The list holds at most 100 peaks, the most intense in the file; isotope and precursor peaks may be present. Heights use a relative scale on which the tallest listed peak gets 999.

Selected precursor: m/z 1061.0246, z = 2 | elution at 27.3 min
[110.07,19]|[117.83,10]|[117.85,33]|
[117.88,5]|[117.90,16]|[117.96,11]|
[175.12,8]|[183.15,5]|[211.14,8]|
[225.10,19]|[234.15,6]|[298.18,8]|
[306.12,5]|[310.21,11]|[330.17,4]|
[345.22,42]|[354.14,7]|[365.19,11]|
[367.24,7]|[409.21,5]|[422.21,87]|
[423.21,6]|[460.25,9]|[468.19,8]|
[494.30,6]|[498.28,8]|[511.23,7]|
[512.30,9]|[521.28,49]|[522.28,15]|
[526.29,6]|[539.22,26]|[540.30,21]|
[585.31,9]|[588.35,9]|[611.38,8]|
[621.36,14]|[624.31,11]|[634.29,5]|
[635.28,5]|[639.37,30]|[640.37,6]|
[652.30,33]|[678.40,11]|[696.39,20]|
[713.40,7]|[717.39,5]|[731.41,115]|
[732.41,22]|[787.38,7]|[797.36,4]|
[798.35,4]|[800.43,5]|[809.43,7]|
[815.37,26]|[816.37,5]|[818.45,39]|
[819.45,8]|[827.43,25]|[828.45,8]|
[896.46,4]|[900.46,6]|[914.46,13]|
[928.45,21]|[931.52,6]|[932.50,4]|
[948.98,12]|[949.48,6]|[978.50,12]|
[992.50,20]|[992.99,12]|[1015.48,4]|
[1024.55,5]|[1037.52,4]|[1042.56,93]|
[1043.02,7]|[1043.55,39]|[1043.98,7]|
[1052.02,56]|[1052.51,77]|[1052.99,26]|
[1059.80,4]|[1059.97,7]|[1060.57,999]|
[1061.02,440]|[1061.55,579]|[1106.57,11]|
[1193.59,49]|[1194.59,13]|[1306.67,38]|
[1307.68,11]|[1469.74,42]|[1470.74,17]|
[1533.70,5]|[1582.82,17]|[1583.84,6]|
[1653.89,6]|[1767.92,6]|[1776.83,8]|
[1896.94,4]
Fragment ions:
175.12 y1
345.22 y3
460.25 y4
588.35 y5
717.39 y6
978.50 y8
1106.57 y9
1193.59 y10
1306.67 y11
1469.74 y12
1582.82 y13
1653.89 y14
827.43 y14++
1767.92 y15
1896.94 y16
948.98 y16++
992.50 y17++
225.10 b2
354.14 b3
468.19 b4
539.22 b5
652.30 b6
815.37 b7
928.45 b8
1015.48 b9
1533.70 b13
1776.83 b15
634.29 b6-H2O
635.28 b6-NH3
797.36 b7-H2O
798.35 b7-NH3
511.23 a5
624.31 a6
787.38 a7
900.46 a8
1052.02 parent-H2O++
1052.51 parent-NH3++
1061.02 parent++
110.07 imm H
816.37 b7 M+1
949.48 y16++ M+1
1194.59 y10 M+1
1307.68 y11 M+1
1470.74 y12 M+1
Proposed peptides:
  HSENALYLSQNFEKDGLR: very strong, 99%
Molecular formula: C92H141N27O31
Calculated monoisotopic mass: 2120.0287 Da
Precursor mass error: +2.8 ppm
Source protein: Cystathionine gamma-lyase (Celly_3025, F0RCW0)
Position in protein: 264-281
Measured neutral mass: 2120.035 Da

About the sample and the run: The study covers Cellulophaga lytica and Pseudosulfitobacter pseudonitzschiae. Recorded for this sample: material: cells from agar colonies; medium: RMAR agar (1.2% agar). For digestion, trypsin was used. Peptides were fragmented with HCD and the spectra were recorded on Orbitrap Exploris 480.